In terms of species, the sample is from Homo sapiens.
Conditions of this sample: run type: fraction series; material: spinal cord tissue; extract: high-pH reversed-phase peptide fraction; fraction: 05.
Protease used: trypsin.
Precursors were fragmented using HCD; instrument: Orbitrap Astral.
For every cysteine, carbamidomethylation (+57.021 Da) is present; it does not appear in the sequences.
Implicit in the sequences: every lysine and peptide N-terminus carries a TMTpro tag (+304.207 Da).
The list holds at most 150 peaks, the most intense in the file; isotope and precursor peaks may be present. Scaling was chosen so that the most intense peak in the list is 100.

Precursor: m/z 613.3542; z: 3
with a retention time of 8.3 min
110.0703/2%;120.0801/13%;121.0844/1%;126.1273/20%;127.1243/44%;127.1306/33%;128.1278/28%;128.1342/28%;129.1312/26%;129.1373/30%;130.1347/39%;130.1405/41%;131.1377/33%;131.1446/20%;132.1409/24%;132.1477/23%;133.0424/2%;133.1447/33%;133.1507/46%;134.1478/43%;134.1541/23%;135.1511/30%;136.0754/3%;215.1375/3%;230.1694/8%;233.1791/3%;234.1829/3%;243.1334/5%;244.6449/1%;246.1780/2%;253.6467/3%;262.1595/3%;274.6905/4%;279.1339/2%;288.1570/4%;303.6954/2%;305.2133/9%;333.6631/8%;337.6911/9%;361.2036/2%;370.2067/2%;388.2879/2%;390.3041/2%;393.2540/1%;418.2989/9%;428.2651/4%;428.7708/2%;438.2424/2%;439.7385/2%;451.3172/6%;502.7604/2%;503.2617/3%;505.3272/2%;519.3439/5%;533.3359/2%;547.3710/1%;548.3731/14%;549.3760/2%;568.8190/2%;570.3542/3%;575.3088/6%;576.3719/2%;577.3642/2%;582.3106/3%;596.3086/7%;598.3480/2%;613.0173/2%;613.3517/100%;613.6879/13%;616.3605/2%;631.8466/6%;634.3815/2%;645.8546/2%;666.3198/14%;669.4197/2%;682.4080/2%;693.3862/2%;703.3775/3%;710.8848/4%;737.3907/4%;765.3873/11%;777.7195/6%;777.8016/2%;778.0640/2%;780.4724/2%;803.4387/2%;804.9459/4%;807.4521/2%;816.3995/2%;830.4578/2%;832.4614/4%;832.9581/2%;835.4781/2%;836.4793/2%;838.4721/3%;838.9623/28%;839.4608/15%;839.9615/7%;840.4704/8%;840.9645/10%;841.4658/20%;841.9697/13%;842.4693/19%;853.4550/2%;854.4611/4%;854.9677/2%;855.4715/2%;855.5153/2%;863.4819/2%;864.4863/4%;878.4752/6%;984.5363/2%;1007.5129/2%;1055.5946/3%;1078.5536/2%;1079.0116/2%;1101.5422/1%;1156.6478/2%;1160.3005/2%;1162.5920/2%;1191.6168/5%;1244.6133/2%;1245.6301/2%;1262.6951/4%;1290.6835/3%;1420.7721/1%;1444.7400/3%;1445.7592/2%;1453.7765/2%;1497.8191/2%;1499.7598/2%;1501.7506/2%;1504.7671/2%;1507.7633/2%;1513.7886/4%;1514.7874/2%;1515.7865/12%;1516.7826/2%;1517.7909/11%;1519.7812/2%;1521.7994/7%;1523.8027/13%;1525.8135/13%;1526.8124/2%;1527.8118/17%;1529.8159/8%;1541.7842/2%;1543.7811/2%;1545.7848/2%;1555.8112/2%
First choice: not identified
Neutral mass: 1837.041 Da